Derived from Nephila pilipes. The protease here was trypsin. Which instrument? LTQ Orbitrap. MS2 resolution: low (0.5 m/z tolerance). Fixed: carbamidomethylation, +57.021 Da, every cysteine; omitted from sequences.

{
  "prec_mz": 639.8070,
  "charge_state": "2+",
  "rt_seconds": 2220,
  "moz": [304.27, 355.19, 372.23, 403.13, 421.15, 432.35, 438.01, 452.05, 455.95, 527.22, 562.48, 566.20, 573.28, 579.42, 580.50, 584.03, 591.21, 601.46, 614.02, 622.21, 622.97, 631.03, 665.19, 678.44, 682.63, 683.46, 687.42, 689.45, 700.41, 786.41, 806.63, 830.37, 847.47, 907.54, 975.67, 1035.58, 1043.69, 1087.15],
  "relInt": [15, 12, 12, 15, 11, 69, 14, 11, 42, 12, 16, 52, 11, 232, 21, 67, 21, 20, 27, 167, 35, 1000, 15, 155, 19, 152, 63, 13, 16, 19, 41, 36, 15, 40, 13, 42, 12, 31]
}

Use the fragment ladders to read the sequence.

The precursor at m/z 639.8070 with charge 2+ has a neutral mass of 1277.599 Da.

The y series is read from the C-terminus and starts from water plus a proton (19.018):
y2 304.27: +285.25 = possibly E + R, or V + W (order not shown)
y3 432.35: +128.08 = K/Q
y4 579.42: +147.07 = F
y5 678.44: +99.02 = V
y6 806.63: +128.19 = K/Q
y7 907.54: +100.91 = T
y8 1035.58: +128.04 = K/Q
Remainder from the last y ion to MH+: 243.03 = possibly D + K/Q, or E + N, or G + W, or R + S (order not shown)

b ladder, read from the N-terminal end, beginning with a proton (1.007):
b? 700.41: +699.40 = a stretch that the mass alone does not identify
b? 847.47: +147.06 = F
Last b ion to MH+ minus water: 413.13 = a stretch that the mass alone does not identify

From these steps alone: <gap 243.03>(K/Q)T(K/Q)VF(K/Q)<gap 285.25>.

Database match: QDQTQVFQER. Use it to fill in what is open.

Gap 243.03 -> QD (243.086)
Gap 285.25 -> ER (285.144)
Total: 1277.600 Da calculated, 1277.599 Da from the precursor.

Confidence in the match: 99%
Fragment matches: 304.27 -> y2 | 432.35 -> y3 | 579.42 -> y4 | 580.50 -> y4 13C | 631.03 -> precursor-H2O++ | 678.44 -> y5 | 683.46 -> b6-NH3 | 700.41 -> b6 | 806.63 -> y6 | 830.37 -> b7-NH3 | 847.47 -> b7 | 907.54 -> y7 | 1035.58 -> y8